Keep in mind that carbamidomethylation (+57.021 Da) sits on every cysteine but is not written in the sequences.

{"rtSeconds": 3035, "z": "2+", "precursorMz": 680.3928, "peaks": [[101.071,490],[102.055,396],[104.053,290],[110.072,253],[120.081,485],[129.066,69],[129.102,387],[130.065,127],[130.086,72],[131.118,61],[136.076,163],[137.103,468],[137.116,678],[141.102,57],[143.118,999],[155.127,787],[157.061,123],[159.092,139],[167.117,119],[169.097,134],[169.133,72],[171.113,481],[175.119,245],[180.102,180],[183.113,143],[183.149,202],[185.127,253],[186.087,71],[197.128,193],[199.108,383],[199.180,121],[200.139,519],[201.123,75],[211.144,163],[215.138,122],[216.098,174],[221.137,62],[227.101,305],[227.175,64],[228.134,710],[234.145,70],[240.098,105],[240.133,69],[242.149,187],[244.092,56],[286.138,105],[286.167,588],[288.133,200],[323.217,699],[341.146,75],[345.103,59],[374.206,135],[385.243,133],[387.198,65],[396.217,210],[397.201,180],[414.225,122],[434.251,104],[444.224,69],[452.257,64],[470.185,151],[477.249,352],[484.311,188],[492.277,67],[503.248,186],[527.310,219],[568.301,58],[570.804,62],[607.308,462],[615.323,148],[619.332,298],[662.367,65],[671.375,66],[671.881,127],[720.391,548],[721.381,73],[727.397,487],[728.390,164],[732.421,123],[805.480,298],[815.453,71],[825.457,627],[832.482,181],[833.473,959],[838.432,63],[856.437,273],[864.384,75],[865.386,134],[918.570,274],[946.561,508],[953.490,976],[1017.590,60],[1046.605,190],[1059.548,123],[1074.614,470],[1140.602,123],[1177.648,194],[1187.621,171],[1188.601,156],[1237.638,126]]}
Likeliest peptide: R(+10.01)PVEDLILQMK(+8.01)
P(correct): 99%
Elemental formula: C47[13C]12H104N10[15N]6O17S | Error: -0.0 ppm | Explained intensity: 32% | Cleavages seen: 7 of 10 | Protein match: Probable ATP-dependent RNA helicase DHX37 (DHX37, Q8IY37) | Measured neutral mass: 1358.771 Da | Residues whose order the peaks leave open: R1-E4
Interpreted peaks:
Q immonium: 101.07
E immonium: 102.06
M immonium: 104.05
y1-H2O: 137.12
y1: 155.13
y2: 286.17
y3-H2O: 396.22
y3-NH3: 397.20
y3: 414.23
b4: 492.28
y4: 527.31
b5: 607.31
p-NH3(2+): 671.88
b6: 720.39
a7: 805.48
b7: 833.47
a8: 918.57
b8: 946.56
b9: 1074.61

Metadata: The sample comes from Homo sapiens. Experimental condition: strain: HEK293T; material: nuclear extract pull-down; extract: mononucleosome pull-down, in-gel digest; bait: H2AK119ub1 mononucleosome and unmodified H2A mononucleosome mixed. Cleavage enzyme: trypsin. Instrument and fragmentation method: Q Exactive, HCD.